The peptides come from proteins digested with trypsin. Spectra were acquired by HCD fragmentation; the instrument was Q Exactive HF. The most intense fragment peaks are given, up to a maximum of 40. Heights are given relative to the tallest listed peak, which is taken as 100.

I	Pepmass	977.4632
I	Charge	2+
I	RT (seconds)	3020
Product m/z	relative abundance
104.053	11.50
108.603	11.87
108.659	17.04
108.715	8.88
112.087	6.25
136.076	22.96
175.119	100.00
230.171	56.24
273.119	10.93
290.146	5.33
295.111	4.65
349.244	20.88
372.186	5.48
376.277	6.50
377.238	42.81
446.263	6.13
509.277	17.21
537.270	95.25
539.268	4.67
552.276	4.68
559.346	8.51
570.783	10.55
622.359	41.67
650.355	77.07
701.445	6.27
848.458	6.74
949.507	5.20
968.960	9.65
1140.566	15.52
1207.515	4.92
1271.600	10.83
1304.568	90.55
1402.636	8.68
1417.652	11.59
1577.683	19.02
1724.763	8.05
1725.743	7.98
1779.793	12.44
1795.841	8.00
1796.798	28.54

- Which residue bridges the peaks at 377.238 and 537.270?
  The spacing of 160.032 matches cysteine (C) with carbamidomethylation, whose residue mass is 160.031.

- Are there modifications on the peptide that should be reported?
  Yes, modified as follows: a TMT 6/10/11-plex tag on the N-terminus and carbamidomethylation on C2.

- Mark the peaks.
  175.119 y_1
290.146 y_2
552.276 y_4
1207.515 y_9
1304.568 y_10
1417.652 y_11
1577.683 y_12
377.238 b_1
537.270 b_2
650.355 b_3
848.458 b_5
1140.566 b_7
1271.600 b_8
1402.636 b_9
1779.793 b_12
273.119 y_2-NH3
372.186 y_3-NH3
349.244 a_1
509.277 a_2
622.359 a_3
295.111 int. YM
104.053 imm. M
112.087 imm. R-NH3
136.076 imm. Y
230.171 intact tag

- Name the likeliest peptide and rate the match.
  (tmt)-FC(cam)IPTEYMMYVDR [near certain, 99%]